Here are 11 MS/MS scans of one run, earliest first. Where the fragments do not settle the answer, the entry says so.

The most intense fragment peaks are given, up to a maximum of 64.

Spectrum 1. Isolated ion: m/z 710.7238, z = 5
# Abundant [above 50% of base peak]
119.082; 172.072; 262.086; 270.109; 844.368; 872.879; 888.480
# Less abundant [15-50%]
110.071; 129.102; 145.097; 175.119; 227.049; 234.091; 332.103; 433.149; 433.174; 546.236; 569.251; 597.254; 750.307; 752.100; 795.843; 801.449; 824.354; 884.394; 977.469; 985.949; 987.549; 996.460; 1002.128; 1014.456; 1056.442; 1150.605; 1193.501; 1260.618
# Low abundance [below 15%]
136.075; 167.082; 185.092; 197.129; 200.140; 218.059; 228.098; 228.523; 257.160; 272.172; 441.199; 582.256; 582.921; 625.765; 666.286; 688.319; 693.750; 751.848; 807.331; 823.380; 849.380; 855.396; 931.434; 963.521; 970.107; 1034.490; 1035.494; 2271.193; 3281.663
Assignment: no reliable match

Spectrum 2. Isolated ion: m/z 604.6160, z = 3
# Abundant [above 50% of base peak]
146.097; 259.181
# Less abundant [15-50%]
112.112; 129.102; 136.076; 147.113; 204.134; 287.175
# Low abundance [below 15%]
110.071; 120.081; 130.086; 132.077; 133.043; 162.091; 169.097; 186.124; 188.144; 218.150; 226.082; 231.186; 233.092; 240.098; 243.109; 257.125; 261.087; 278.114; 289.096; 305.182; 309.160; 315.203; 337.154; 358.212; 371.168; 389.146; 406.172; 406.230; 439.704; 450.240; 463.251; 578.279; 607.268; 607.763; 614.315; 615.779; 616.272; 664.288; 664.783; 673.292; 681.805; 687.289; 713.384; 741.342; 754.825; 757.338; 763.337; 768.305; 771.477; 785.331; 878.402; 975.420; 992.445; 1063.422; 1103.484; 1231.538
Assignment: [+26.0157]-IFYNQQNHYDGTTGK - 0.85; none of these - 0.15
Calculated monoisotopic mass: 1810.8275 Da
Peak labels: 147.113 -> y1 | 204.134 -> y2 | 305.182 -> y3 | 406.230 -> y4 | 463.251 -> y5 | 578.279 -> y6 | 741.342 -> y7 | 878.402 -> y8 | 439.704 -> y8^2+ | 992.445 -> y9 | 681.805 -> y12^2+ | 763.337 -> y13^2+ | 287.175 -> b2 | 450.240 -> b3 | 129.102 -> y1-H2O | 130.086 -> y1-NH3 | 186.124 -> y2-H2O | 975.420 -> y9-NH3 | 1103.484 -> y10-NH3 | 1231.538 -> y11-NH3 | 615.779 -> y11-H2O^2+ | 616.272 -> y11-NH3^2+ | 673.292 -> y12-NH3^2+ | 754.825 -> y13-NH3^2+ | 112.112 -> a1 | 259.181 -> a2 | 243.109 -> NQ internal | 257.125 -> QQ internal | 278.114 -> YN internal | 371.168 -> NQQ internal | 406.172 -> YNQ internal | 110.071 -> imm. H | 120.081 -> imm. F | 136.076 -> imm. Y

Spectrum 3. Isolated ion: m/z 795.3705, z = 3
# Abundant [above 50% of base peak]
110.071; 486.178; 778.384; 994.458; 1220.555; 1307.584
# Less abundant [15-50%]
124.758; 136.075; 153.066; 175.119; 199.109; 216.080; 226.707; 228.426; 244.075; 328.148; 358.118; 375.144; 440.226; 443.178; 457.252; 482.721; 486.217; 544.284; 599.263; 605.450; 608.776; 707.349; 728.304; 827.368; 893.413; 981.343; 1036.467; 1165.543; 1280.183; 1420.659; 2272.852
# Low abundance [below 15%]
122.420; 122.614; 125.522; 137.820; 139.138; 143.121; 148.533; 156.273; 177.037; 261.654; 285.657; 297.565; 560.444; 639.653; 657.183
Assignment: [+26.0157]-C[+57.0215]GNQLEVHLSPETDAYSPGQR - 0.90
Calculated monoisotopic mass: 2383.0863 Da
Peak labels: 175.119 -> y1 | 457.252 -> y4 | 544.284 -> y5 | 707.349 -> y6 | 778.384 -> y7 | 893.413 -> y8 | 994.458 -> y9 | 1220.555 -> y11 | 1307.584 -> y12 | 1420.659 -> y13 | 244.075 -> b2 | 358.118 -> b3 | 486.178 -> b4 | 599.263 -> b5 | 728.304 -> b6 | 827.368 -> b7 | 482.721 -> b8^2+ | 440.226 -> y4-NH3 | 216.080 -> a2 | 328.148 -> PET internal | 443.178 -> PETD internal | 110.071 -> imm. H | 136.075 -> imm. Y

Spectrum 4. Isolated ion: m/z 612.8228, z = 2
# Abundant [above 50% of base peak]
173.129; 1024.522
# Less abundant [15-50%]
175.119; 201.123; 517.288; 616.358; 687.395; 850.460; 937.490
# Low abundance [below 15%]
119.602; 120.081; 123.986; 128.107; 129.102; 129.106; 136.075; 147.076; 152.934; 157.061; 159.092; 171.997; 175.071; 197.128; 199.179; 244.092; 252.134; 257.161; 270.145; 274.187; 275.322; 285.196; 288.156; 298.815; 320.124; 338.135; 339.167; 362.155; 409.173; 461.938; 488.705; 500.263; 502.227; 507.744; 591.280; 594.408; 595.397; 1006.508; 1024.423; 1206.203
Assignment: SLSSYAVGWVR - 0.99
Calculated monoisotopic mass: 1223.6299 Da
Peak labels: 175.119 -> y1 | 274.187 -> y2 | 517.288 -> y4 | 616.358 -> y5 | 687.395 -> y6 | 850.460 -> y7 | 937.490 -> y8 | 1024.522 -> y9 | 201.123 -> b2 | 288.156 -> b3 | 257.161 -> y2-NH3 | 500.263 -> y4-NH3 | 1006.508 -> y9-H2O | 270.145 -> b3-H2O | 591.280 -> b6-H2O | 173.129 -> a2 | 147.076 -> SS-CO internal | 157.061 -> SS-H2O internal | 175.071 -> SS internal | 320.124 -> SSY-H2O internal | 338.135 -> SSY internal | 409.173 -> SSYA internal | 136.075 -> imm. Y | 159.092 -> imm. W

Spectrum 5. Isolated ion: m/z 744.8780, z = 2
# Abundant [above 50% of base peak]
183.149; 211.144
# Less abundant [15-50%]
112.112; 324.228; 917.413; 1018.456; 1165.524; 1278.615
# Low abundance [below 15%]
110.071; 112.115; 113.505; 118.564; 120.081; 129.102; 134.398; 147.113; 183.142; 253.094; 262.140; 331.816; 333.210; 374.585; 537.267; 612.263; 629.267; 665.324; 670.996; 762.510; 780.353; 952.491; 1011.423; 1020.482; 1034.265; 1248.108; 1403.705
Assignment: [+26.0157]-ALLFTHDQFQDK - 0.85; none of these - 0.15
Calculated monoisotopic mass: 1487.7409 Da
Peak labels: 147.113 -> y1 | 262.140 -> y2 | 537.267 -> y4 | 665.324 -> y5 | 780.353 -> y6 | 917.413 -> y7 | 1018.456 -> y8 | 1165.524 -> y9 | 1278.615 -> y10 | 211.144 -> b2 | 324.228 -> b3 | 952.491 -> b8 | 129.102 -> y1-H2O | 183.149 -> a2 | 253.094 -> HD internal | 110.071 -> imm. H | 120.081 -> imm. F

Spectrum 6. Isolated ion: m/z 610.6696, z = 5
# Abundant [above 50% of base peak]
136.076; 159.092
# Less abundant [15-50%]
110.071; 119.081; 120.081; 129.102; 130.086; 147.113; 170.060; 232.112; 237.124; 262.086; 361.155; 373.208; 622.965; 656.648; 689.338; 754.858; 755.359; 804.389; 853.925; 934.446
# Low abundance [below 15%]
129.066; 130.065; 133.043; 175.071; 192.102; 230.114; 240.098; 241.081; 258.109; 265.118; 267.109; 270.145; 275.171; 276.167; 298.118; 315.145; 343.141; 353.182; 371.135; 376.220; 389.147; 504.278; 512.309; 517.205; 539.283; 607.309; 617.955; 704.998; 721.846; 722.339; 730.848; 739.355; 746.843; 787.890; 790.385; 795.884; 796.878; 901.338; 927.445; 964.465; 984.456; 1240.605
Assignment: N[+0.9840]SWQEGDTYTC[+57.0215]VVMHEALHNHYTQK - 0.98
Calculated monoisotopic mass: 3048.3131 Da
Peak labels: 147.113 -> y1 | 275.171 -> y2 | 376.220 -> y3 | 539.283 -> y4 | 270.145 -> y4^2+ | 790.385 -> y6 | 927.445 -> y7 | 1240.605 -> y10 | 689.338 -> y11^2+ | 754.858 -> y12^2+ | 804.389 -> y13^2+ | 853.925 -> y14^2+ | 622.965 -> y15^3+ | 984.456 -> y16^2+ | 656.648 -> y16^3+ | 389.147 -> b3 | 517.205 -> b4 | 129.102 -> y1-H2O | 130.086 -> y1-NH3 | 795.884 -> y13-NH3^2+ | 371.135 -> b3-H2O | 901.338 -> b8-H2O | 175.071 -> a2 | 361.155 -> a3 | 230.114 -> TQ internal | 237.124 -> TY-CO internal | 240.098 -> QE-H2O internal | 258.109 -> QE internal | 262.086 -> TC[+57.0215] internal | 265.118 -> TY internal | 267.109 -> HE internal | 315.145 -> WQ internal | 110.071 -> imm. H | 133.043 -> imm. C(cam) | 136.076 -> imm. Y | 159.092 -> imm. W

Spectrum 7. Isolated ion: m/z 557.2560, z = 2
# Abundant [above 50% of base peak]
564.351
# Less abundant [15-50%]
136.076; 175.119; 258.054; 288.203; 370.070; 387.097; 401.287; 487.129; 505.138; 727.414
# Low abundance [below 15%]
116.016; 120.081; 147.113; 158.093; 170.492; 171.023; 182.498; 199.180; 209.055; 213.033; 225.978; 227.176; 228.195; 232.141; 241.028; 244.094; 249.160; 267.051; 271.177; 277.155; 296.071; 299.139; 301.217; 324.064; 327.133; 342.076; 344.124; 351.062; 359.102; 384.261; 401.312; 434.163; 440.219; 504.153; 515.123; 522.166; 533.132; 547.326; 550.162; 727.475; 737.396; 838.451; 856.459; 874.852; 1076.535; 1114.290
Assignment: C[+57.0215]N[-17.0265]EYYLLR - 0.90
Calculated monoisotopic mass: 1112.4961 Da
Peak labels: 175.119 -> y1 | 288.203 -> y2 | 401.287 -> y3 | 564.351 -> y4 | 727.414 -> y5 | 856.459 -> y6 | 258.054 -> b2 | 387.097 -> b3 | 550.162 -> b4 | 158.093 -> y1-NH3 | 271.177 -> y2-NH3 | 384.261 -> y3-NH3 | 547.326 -> y4-NH3 | 838.451 -> y6-H2O | 241.028 -> b2-NH3 | 370.070 -> b3-NH3 | 533.132 -> b4-NH3 | 359.102 -> a3 | 522.166 -> a4 | 199.180 -> LL-CO internal | 227.176 -> LL internal | 249.160 -> YL-CO internal | 277.155 -> YL internal | 299.139 -> YY-CO internal | 327.133 -> YY internal | 440.219 -> YYL internal | 136.076 -> imm. Y

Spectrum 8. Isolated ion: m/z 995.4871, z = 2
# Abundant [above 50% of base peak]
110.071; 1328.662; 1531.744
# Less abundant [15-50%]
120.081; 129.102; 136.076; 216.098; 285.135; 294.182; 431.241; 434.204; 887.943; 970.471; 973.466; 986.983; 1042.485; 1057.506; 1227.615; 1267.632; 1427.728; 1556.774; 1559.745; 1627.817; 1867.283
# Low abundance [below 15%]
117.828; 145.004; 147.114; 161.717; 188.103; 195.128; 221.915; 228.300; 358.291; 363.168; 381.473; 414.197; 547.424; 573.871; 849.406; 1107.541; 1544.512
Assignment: unassigned

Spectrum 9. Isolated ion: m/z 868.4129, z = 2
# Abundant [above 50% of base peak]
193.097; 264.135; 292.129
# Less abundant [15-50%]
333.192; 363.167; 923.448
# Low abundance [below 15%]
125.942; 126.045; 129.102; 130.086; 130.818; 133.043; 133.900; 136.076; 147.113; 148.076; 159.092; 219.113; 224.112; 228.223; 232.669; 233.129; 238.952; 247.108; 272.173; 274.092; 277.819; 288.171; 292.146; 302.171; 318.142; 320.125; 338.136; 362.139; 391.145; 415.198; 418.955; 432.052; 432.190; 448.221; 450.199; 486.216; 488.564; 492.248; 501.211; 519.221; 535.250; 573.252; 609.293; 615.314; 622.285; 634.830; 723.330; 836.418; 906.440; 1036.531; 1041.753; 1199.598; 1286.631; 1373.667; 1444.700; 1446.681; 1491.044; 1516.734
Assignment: [+57.0215]-YAASSYLSLTSSDWK - 0.70; none of these - 0.30
Peak labels: 147.113 -> y1 | 333.192 -> y2 | 448.221 -> y3 | 535.250 -> y4 | 622.285 -> y5 | 723.330 -> y6 | 836.418 -> y7 | 923.448 -> y8 | 1036.531 -> y9 | 1199.598 -> y10 | 1286.631 -> y11 | 1373.667 -> y12 | 1444.700 -> y13 | 292.129 -> b2 | 363.167 -> b3 | 450.199 -> b4 | 129.102 -> y1-H2O | 130.086 -> y1-NH3 | 432.190 -> b4-H2O | 519.221 -> b5-H2O | 193.097 -> a1 | 264.135 -> a2 | 302.171 -> SLT internal | 320.125 -> SSY-H2O internal | 338.136 -> SSY internal | 391.145 -> TSSD internal | 136.076 -> imm. Y | 159.092 -> imm. W

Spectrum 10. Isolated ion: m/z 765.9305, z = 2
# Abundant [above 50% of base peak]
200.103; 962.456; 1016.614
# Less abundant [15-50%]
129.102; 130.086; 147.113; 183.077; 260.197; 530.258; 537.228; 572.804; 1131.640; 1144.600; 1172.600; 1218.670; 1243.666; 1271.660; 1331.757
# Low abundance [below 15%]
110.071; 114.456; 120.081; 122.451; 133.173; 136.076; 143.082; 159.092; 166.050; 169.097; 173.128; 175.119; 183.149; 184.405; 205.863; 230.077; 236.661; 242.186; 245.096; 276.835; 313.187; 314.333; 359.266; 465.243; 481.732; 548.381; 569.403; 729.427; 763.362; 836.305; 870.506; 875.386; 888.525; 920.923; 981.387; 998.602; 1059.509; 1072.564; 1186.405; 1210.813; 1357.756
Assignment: AQLSDPTLNPLVLK with a sodium ion in place of a proton (+21.982 Da) (unlocalised) - 0.90
Peak labels: 147.113 -> y1 | 260.197 -> y2 | 359.266 -> y3 | 569.403 -> y5 | 1131.640 -> y10 | 1218.670 -> y11 | 1331.757 -> y12 | 200.103 -> b2 | 313.187 -> b3 | 537.228 -> b5 | 962.456 -> b9 | 1059.509 -> b10 | 1172.600 -> b11 | 1271.660 -> b12 | 129.102 -> y1-H2O | 130.086 -> y1-NH3 | 242.186 -> y2-H2O | 183.077 -> b2-NH3 | 1144.600 -> a11 | 1243.666 -> a12

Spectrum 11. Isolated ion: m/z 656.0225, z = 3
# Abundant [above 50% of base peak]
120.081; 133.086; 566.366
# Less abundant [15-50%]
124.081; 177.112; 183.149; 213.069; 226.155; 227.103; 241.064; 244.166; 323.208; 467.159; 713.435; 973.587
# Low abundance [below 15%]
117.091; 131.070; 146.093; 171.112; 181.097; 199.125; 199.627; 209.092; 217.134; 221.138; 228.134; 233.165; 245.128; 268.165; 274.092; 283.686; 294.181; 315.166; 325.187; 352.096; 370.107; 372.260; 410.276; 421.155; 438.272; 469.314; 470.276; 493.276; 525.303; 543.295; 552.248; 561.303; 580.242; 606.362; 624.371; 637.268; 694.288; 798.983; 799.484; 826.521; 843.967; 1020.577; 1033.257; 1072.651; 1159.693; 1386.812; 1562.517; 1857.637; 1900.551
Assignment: C[+39.9949]PEPLGGLSVFIFPPKPK - 0.75; none of these - 0.25
Peak labels: 244.166 -> y2 | 372.260 -> y3 | 469.314 -> y4 | 566.366 -> y5 | 283.686 -> y5^2+ | 713.435 -> y6 | 826.521 -> y7 | 973.587 -> y8 | 1072.651 -> y9 | 1159.693 -> y10 | 1386.812 -> y13 | 798.983 -> y15^2+ | 241.064 -> b2 | 370.107 -> b3 | 467.159 -> b4 | 580.242 -> b5 | 637.268 -> b6 | 694.288 -> b7 | 226.155 -> y2-H2O | 352.096 -> b3-H2O | 213.069 -> a2 | 552.248 -> a5 | 171.112 -> LG internal | 209.092 -> PE-H2O internal | 217.134 -> FP-CO internal | 227.103 -> PE internal | 228.134 -> LGG internal | 245.128 -> FP internal | 268.165 -> PLG internal | 315.166 -> GGLS internal | 323.208 -> PPK internal | 325.187 -> PLGG internal | 438.272 -> PLGGL internal | 470.276 -> FPPK internal | 525.303 -> PLGGLS internal | 120.081 -> imm. F | 799.484 -> y15^2+ M+1

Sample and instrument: Digestion protease: trypsin. Spectra were acquired on Q Exactive.